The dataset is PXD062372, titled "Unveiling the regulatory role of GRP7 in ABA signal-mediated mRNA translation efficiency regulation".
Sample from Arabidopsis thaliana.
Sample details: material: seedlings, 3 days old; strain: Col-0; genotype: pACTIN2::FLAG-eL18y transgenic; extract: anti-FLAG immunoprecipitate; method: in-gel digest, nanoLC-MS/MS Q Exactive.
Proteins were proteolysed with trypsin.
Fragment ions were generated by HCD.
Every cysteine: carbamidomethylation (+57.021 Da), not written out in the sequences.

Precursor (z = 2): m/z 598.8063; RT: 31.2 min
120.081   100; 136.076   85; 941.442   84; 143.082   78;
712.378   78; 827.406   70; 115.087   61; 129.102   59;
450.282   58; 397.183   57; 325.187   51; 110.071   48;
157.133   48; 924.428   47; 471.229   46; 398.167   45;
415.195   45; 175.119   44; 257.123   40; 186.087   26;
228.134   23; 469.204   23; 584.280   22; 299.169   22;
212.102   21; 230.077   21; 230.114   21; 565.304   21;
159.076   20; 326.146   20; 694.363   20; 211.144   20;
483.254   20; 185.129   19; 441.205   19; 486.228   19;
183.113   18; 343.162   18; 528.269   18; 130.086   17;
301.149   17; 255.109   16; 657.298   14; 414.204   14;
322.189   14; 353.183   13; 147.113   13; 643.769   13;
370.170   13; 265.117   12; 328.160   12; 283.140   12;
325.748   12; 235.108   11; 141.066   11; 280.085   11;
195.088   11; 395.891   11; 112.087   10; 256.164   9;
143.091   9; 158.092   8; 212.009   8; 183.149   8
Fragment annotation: 112.087 is immonium R-NH3 | 115.087 is a2 | 120.081 is immonium F | 129.102 is y1-H2O | 130.086 is y1-NH3 | 143.082 is b2 | 147.113 is y1 | 256.164 is b3 | 299.169 is internal ALN | 343.162 is internal LND | 353.183 is b4-NH3 | 414.204 is y6 2+ | 450.282 is y3 | 471.229 is y7 2+ | 565.304 is y4 | 694.363 is y5-H2O | 712.378 is y5 | 827.406 is y6 | 924.428 is y7-NH3 | 941.442 is y7
Leading candidate: AALNDFDRFK, 99%
Theoretical neutral mass: 1195.5986 Da
Bond coverage: 7 of 9
Protein: Large ribosomal subunit protein eL14z (RPL14A, Q9SIM4)
Location: 100-109
Protein's organism: Arabidopsis thaliana
Precursor neutral mass: 1195.598 Da